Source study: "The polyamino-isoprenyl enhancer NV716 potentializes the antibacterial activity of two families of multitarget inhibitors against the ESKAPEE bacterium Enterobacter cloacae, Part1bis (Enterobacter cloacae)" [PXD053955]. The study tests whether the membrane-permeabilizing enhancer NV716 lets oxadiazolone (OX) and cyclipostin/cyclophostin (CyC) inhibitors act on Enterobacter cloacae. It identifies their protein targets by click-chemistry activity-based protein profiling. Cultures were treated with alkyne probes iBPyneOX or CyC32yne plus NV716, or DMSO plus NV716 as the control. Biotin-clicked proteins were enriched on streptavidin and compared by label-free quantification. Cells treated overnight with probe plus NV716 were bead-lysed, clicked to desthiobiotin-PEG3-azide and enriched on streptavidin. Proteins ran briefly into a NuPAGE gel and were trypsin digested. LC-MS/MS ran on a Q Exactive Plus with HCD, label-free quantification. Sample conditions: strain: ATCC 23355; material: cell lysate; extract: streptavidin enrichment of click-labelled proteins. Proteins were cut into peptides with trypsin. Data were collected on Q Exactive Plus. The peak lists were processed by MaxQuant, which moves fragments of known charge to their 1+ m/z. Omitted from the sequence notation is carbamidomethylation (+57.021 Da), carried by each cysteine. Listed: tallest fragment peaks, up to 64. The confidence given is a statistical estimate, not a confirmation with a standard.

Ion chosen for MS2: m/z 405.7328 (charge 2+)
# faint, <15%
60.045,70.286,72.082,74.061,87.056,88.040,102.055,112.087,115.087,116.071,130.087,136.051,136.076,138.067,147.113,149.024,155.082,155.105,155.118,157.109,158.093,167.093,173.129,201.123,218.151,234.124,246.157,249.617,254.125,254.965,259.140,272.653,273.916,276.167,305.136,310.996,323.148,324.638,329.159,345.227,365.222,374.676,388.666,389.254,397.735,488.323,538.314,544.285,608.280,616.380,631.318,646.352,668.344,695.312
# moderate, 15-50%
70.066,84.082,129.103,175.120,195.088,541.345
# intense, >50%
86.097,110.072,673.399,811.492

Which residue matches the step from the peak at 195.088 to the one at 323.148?
The spacing comes out at 128.060. That corresponds to glutamine (Q), residue mass 128.059.

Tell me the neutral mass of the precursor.
Neutral mass: 809.451 Da; formula: (m/z − 1.00728) × 2.

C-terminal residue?
Arginine, i.e. R.

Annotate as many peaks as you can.
175.12 → y1 +R
276.17 → y2 +T
389.25 → y3 +L
488.32 → y4 +V
616.38 → y5 +Q
673.40 → y6 +G
195.09 → b2 +HG
323.15 → b3 +Q
157.11 → y1-18
158.09 → y1-17
259.14 → y2-17
305.14 → b3-18
167.09 → a2
72.08 → V immonium
74.06 → T immonium
86.10 → L/I immonium
110.07 → H immonium
112.09 → R-17 immonium

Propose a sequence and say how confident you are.
HGQVLTR
Confidence: 99%
Close rivals: none in contention

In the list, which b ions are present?
b2 and b3.